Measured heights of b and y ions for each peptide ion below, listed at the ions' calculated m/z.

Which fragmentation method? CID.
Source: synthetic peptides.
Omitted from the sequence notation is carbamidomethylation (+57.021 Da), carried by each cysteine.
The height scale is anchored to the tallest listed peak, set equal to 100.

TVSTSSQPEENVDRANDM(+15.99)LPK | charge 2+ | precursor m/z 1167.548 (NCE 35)
357.250 2 y3
476.235 2 b5
504.285 55 y4
563.267 2 b6
619.312 5 y5
644.819 3 y11^2
691.326 9 b7
709.341 3 y12^2
733.355 5 y6
773.862 2 y13^2
788.378 2 b8
804.392 7 y7
822.388 12 y14^2
858.395 1 b16^2
886.418 1 y15^2
917.421 8 b9
929.934 8 y16^2
960.493 70 y8
973.450 13 y17^2
989.426 3 b18^2
1023.973 19 y18^2
1045.968 7 b19^2
1046.464 8 b10
1067.490 49 y19^2
1075.520 9 y9
1094.495 3 b20^2
1117.024 4 y20^2
1174.589 2 y10
1259.575 3 b12
1288.631 23 y11
1374.602 19 b13
1417.674 16 y12
1530.703 11 b14
1546.717 4 y13
1601.740 7 b15
1643.769 53 y14
1715.783 11 b16
1771.828 2 y15
1830.810 100 b17
1858.860 4 y16
1945.892 3 y17
1977.845 7 b18

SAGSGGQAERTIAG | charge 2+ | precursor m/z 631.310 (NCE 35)
303.130 9 b4
360.151 9 b5
361.208 14 y4
417.173 9 b6
451.738 55 y9^2
480.249 5 y10^2
517.309 86 y5
523.765 18 y11^2
545.231 41 b7
552.276 100 y12^2
558.276 18 b12^2
587.794 32 y13^2
593.794 9 b13^2
616.269 41 b8
646.352 50 y6
717.389 82 y7
745.311 50 b9
845.448 23 y8
901.412 77 b10
902.469 64 y9
959.490 50 y10
1046.522 14 y11
1103.544 9 y12

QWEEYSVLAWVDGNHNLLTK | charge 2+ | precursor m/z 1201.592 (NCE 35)
361.245 3 y3
444.188 3 b3
474.329 3 y4
555.799 25 y10^2
573.230 4 b4
588.372 9 y5
725.430 10 y6
736.294 5 b5
740.899 6 y13^2
790.433 4 y14^2
823.326 3 b6
833.949 5 y15^2
839.473 5 y7
896.495 100 y8
907.910 3 b15^2
915.481 11 y16^2
922.394 5 b7
964.932 3 b16^2
980.002 11 y17^2
1011.522 54 y9
1021.474 3 b17^2
1035.478 9 b8
1044.523 13 y18^2
1078.016 3 b18^2
1106.515 13 b9
1110.590 71 y10
1128.540 13 b19^2
1137.563 6 y19^2
1292.595 5 b10
1296.670 91 y11
1367.707 67 y12
1391.663 5 b11
1480.791 58 y13
1506.690 6 b12
1563.711 3 b13
1579.859 10 y14
1666.891 15 y15
1814.813 3 b15
1829.954 5 y16
1958.997 3 y17

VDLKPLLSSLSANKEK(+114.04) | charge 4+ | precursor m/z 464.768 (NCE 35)
173.436 4 y3^3
215.103 12 b2
259.650 1 y3^2
261.156 6 y1
301.835 2 y7^3
316.672 4 y4^2
328.187 4 b3
330.845 4 y8^3
333.713 3 b6^2
352.190 7 y5^2
359.856 18 y9^3
390.198 25 y2
395.706 34 y6^2
397.551 5 y10^3
433.771 8 b8^2
435.245 3 y11^3
452.248 26 y7^2
456.282 100 b4
477.287 2 b9^2
489.624 1 b14^3
495.764 17 y8^2
510.295 9 y13^3
518.293 6 y3
532.638 5 b15^3
533.829 4 b10^2
539.280 36 y9^2
547.989 54 y14^3
553.334 5 b5
577.345 4 b11^2
586.332 40 y15^3
595.822 8 y10^2
612.864 3 b12^2
632.336 15 y4
652.364 2 y11^2
666.419 10 b6
669.885 1 b13^2
700.891 5 y12^2
703.373 5 y5
779.503 11 b7
790.405 7 y6
866.535 2 b8
953.567 1 b9

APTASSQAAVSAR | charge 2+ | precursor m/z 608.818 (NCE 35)
175.119 3 y1
246.156 5 y2
270.145 16 b3
333.188 52 y3
341.182 15 b4
428.214 12 b5
432.257 29 y4
438.730 2 y9^2
474.249 1 y10^2
503.294 42 y5
524.773 10 y11^2
573.299 5 y12^2
574.331 49 y6
643.305 10 b7
702.389 39 y7
714.342 13 b8
785.379 18 b9
789.421 68 y8
876.453 100 y9
884.447 34 b10
947.490 43 y10
971.479 4 b11
1042.516 3 b12
1048.538 63 y11

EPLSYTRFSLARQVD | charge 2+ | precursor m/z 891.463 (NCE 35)
517.273 1 y4
588.310 2 y5
701.394 1 y6
711.380 8 b12^2
721.873 2 y12^2
775.410 5 b13^2
778.415 3 y13^2
788.426 3 y7
824.944 17 b14^2
826.941 100 y14^2
847.431 3 b7
935.495 3 y8
1194.615 1 b10
1265.652 2 b11

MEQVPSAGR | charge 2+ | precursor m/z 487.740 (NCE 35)
175.119 5 y1
232.140 5 y2
261.090 33 b2
303.178 4 y3
357.698 20 y7^2
389.149 100 b3
390.210 22 y4
422.220 6 y8^2
585.270 3 b5
586.331 51 y6
714.389 69 y7
743.339 2 b7
843.432 6 y8

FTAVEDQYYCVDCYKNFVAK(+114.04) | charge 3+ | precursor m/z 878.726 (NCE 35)
249.123 3 b2
261.156 12 y1
320.160 6 b3
332.193 35 y2
419.229 14 b4
431.261 11 y3
492.269 2 y7^2
548.271 9 b5
572.284 9 y8^2
578.330 4 y4
629.798 9 y9^2
663.298 6 b6
679.332 5 y10^2
692.373 7 y5
759.347 23 y11^2
791.357 9 b7
820.468 10 y6
840.879 24 y12^2
922.411 14 y13^2
954.420 9 b8
971.903 2 b15^2
983.531 5 y7
986.440 25 y14^2
1028.924 4 b16^2
1043.953 100 y15^2
1102.459 7 b17^2
1117.484 8 b9
1143.562 25 y8
1151.993 12 b18^2
1158.009 39 y17^2
1187.511 19 b19^2
1193.528 87 y18^2
1244.051 18 y19^2
1258.589 9 y9
1277.514 2 b10
1357.657 3 y10
1376.583 3 b11
1491.610 2 b12
1517.688 4 y11
1680.751 2 y12

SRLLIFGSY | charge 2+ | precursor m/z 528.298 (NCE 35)
182.081 26 y1
244.140 4 b2
269.113 13 y2
292.200 3 b5^2
326.135 20 y3
357.224 2 b3
437.761 20 b8^2
470.309 27 b4
473.203 80 y4
583.393 100 b5
586.287 20 y5
699.371 2 y6
730.461 50 b6
787.482 15 b7
812.455 8 y7
874.515 49 b8

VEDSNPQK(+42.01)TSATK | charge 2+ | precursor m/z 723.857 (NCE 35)
229.118 4 b2
248.160 3 y2
319.198 3 y3
344.145 6 b3
406.230 12 y4
431.177 4 b4
451.751 5 y8^2
507.277 26 y5
508.772 4 y9^2
545.220 20 b5
609.802 16 y11^2
642.273 2 b6
674.323 4 y12^2
677.383 10 y6
770.332 3 b7
805.441 3 y7
902.494 100 y8
940.437 10 b8
1016.537 15 y9
1041.485 5 b9
1103.569 8 y10
1128.517 2 b10
1199.554 2 b11
1218.596 15 y11
1300.602 3 b12

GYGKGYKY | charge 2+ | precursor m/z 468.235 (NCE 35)
182.081 52 y1
221.092 28 b2
265.634 2 y4^2
278.114 6 b3
310.176 15 y2
313.650 6 b6^2
329.682 4 y5^2
358.192 58 y6^2
377.698 40 b7^2
406.208 9 b4
439.724 25 y7^2
463.230 2 b5
530.261 48 y4
626.293 45 b6
658.356 16 y5
715.377 100 y6
754.388 92 b7